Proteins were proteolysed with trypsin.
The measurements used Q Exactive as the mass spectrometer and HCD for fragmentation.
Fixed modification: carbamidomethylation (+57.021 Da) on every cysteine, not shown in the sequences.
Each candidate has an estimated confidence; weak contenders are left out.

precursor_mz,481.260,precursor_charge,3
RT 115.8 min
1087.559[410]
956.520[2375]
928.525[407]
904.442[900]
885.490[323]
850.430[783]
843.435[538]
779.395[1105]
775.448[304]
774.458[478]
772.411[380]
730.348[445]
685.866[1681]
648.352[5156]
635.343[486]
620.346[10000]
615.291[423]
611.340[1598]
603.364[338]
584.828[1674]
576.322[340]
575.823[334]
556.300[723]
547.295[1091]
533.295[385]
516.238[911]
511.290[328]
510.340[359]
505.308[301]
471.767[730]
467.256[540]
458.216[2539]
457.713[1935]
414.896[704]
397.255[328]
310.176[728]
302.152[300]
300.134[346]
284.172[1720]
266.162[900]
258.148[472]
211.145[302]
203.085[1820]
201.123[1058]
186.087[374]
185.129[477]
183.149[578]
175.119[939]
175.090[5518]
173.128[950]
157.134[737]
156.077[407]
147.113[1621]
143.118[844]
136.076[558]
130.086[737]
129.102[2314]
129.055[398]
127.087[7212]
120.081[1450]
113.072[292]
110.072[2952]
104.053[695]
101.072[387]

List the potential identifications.
AMAFREPELLHK
How sure: 0.99

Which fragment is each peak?
mz,ion
620.346,y(10)++
175.090,a(2)+
110.072,immonium H
129.102,y(1)-H2O+
457.713,b(8)-H2O++
203.085,b(2)+
284.172,y(2)+
685.866,y(11)++
584.828,y(9)++
147.113,y(1)+
611.340,y(10)-H2O++
120.081,immonium F
266.162,y(2)-H2O+
130.086,y(1)-NH3+
104.053,immonium M
510.340,y(4)+
576.322,y(9)-H2O++ isotope
575.823,y(9)-H2O++
511.290,y(8)++
397.255,y(3)+

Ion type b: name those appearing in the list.
b2.

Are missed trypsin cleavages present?
After R5; 1 in total.